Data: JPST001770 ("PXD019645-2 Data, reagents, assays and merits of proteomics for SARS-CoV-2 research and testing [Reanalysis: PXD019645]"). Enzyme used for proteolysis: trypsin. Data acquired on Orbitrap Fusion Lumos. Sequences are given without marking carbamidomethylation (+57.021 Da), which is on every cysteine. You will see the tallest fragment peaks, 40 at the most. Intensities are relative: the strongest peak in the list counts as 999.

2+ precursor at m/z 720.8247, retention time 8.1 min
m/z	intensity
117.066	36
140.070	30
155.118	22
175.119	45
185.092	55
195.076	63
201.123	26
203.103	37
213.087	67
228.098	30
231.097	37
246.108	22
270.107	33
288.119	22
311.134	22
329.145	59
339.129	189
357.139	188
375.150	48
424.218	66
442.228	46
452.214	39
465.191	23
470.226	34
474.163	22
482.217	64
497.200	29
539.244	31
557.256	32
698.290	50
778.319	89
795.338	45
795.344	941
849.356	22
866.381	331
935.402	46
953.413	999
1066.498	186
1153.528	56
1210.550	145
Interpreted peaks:
  175.119 y1 +R
  482.217 y3 +CF
  698.290 y5 +SE
  795.344 y6 +P
  866.381 y7 +A
  953.413 y8 +S
  1066.498 y9 +I
  1153.528 y10 +S
  1210.550 y11 +G
  231.097 b2 +ET
  288.119 b3 +G
  375.150 b4 +S
  465.191 y3-NH3
  778.319 y6-NH3
  849.356 y7-NH3
  935.402 y8-H2O
  213.087 b2-H2O
  270.107 b3-H2O
  357.139 b4-H2O
  470.226 b5-H2O
  557.256 b6-H2O
  203.103 a2
  185.092 internal PS
  201.123 internal SI
  228.098 internal TGS-H2O
  246.108 internal TGS
  474.163 internal PSEC
Sequences that fit:
  ETGSISAPSECFR [99%]
Formula: C59H93N17O23S
Theoretical neutral mass: 1439.6351 Da
Mass error: -0.2 ppm
Explained intensity: 84%
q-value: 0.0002
Measured neutral mass: 1439.635 Da